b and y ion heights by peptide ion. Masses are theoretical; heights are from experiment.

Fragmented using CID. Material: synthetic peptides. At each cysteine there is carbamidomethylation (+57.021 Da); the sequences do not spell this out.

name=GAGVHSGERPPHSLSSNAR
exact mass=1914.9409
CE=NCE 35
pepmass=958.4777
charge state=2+
#1 (1741.8364,0.06) (b18)
#2 (1382.6924,0.02) (b14)
#3 (1269.6083,0.02) (b13)
#4 (1221.6447,0.13) (y11)
#5 (1182.5763,0.04) (b12)
#6 (1065.5436,1.00) (y10)
#7 (968.4908,0.03) (y9)
#8 (929.9670,0.05) (y18++)
#9 (894.4484,0.15) (y17++)
#10 (871.4380,0.16) (y8)
#11 (865.9377,0.04) (y16++)
#12 (851.4119,0.41) (b9)
#13 (835.9033,0.07) (b17++)
#14 (816.4035,0.13) (y15++)
#15 (778.8818,0.02) (b16++)
#16 (747.8740,0.10) (y14++)
#17 (735.3658,0.02) (b15++)
#18 (734.3792,0.08) (y7)
#19 (704.3580,0.06) (y13++)
#20 (695.3107,0.25) (b8)
#21 (691.8499,0.02) (b14++)
#22 (647.3471,0.04) (y6)
#23 (611.3260,0.08) (y11++)
#24 (591.7917,0.01) (b12++)
#25 (534.2631,0.05) (y5)
#26 (509.2467,0.04) (b6)
#27 (474.7359,0.01) (b10++)
#28 (422.2146,0.07) (b5)
#29 (360.1990,0.03) (y3)

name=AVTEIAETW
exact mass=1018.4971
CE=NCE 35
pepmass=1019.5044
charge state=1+
#1 (849.3989,0.06) (y7)
#2 (815.4146,1.00) (b8)
#3 (748.3512,0.03) (y6)
#4 (714.3668,0.51) (b7)
#5 (619.3086,0.04) (y5)
#6 (585.3243,0.23) (b6)
#7 (514.2871,0.15) (b5)
#8 (506.2245,0.02) (y4)
#9 (401.2031,0.03) (b4)

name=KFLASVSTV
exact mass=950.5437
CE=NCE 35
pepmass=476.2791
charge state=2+
#1 (834.4720,0.74) (b8)
#2 (733.4243,0.42) (b7)
#3 (676.3876,0.11) (y7)
#4 (646.3923,1.00) (b6)
#5 (563.3035,0.26) (y6)
#6 (547.3239,0.32) (b5)
#7 (492.2664,0.32) (y5)
#8 (460.2918,0.53) (b4)
#9 (417.7396,0.16) (b8++)
#10 (405.2344,0.16) (y4)
#11 (389.2547,0.32) (b3)
#12 (306.1660,0.53) (y3)
#13 (276.1707,0.05) (b2)
#14 (219.1339,0.26) (y2)

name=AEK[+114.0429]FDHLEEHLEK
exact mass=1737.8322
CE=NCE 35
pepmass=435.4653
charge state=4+
#1 (784.3835,0.02) (y6)
#2 (705.3203,0.02) (b5)
#3 (675.8073,0.02) (b10++)
#4 (655.3409,0.02) (y5)
#5 (648.8146,0.04) (y10++)
#6 (607.2778,0.01) (b9++)
#7 (575.2804,0.03) (y9++)
#8 (556.6057,0.02) (y12+++)
#9 (542.7565,0.60) (b8++)
#10 (531.5828,0.06) (b12+++)
#11 (526.2984,0.03) (y4)
#12 (517.7669,0.07) (y8++)
#13 (513.5914,0.58) (y11+++)
#14 (488.5686,0.04) (b11+++)
#15 (450.8740,0.04) (b10+++)
#16 (449.2375,0.06) (y7++)
#17 (443.2249,0.02) (b3)
#18 (421.6932,1.00) (b6++)
#19 (389.2395,0.05) (y3)
#20 (383.8560,0.03) (y9+++)
#21 (345.5137,0.11) (y8+++)
#22 (328.1741,0.05) (y5++)
#23 (319.1592,0.06) (b7+++)
#24 (276.1554,0.01) (y2)
#25 (263.6528,0.01) (y4++)
#26 (201.0870,0.06) (b2)
#27 (147.1128,0.01) (y1)

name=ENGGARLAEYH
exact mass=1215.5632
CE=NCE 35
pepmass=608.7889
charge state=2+
#1 (1061.5011,0.95) (b10)
#2 (973.4850,0.09) (y9)
#3 (916.4636,0.04) (y8)
#4 (898.4377,1.00) (b9)
#5 (859.4421,0.02) (y7)
#6 (788.4050,0.05) (y6)
#7 (769.3951,0.18) (b8)
#8 (698.3580,0.09) (b7)
#9 (632.3038,0.07) (y5)
#10 (585.2739,0.22) (b6)
#11 (544.2676,0.42) (y10++)
#12 (531.2542,0.05) (b10++)
#13 (519.2198,0.07) (y4)
#14 (487.2462,0.20) (y9++)
#15 (458.7354,0.04) (y8++)
#16 (449.7225,0.05) (b9++)
#17 (448.1827,0.09) (y3)
#18 (430.2247,0.09) (y7++)
#19 (394.7061,0.02) (y6++)
#20 (319.1401,0.55) (y2)
#21 (301.1143,0.22) (b3)